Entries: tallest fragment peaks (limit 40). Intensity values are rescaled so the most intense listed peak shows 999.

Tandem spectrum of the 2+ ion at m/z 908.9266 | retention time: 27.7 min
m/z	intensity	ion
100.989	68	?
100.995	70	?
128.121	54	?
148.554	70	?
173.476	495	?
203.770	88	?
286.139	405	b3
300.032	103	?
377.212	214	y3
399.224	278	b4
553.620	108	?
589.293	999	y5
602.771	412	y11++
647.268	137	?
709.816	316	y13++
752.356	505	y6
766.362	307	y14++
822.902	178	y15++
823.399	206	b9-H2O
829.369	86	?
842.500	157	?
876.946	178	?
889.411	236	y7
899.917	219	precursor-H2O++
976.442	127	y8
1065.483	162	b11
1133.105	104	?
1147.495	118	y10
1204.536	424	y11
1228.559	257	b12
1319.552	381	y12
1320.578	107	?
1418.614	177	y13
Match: GDIIVDGGNSHYPDTTR
Estimated confidence: 0.99
Modifications: none; Precursor error: -0.1 ppm; Cleavages seen: 11 of 16; Source protein: 6-phosphogluconate dehydrogenase, decarboxylating (gnd1, B6K583); Residues: 98-114; Protein's organism: Schizosaccharomyces japonicus; Residues whose order the peaks leave open: G1-D2, G8-N9, P13-D14, T15-R17

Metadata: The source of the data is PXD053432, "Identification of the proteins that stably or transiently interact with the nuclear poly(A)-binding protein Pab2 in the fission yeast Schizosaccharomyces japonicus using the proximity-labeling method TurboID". The sample originates from Schizosaccharomyces japonicus. Recorded for this sample: material: vegetative cells; genotype: Pab2-TurboID fusion; treatment: bait: Pab2-TurboID proximity labeling; extract: streptavidin enrichment of biotinylated proteins. Digestion was done with trypsin. Instrument: Orbitrap Fusion (fragmentation by HCD).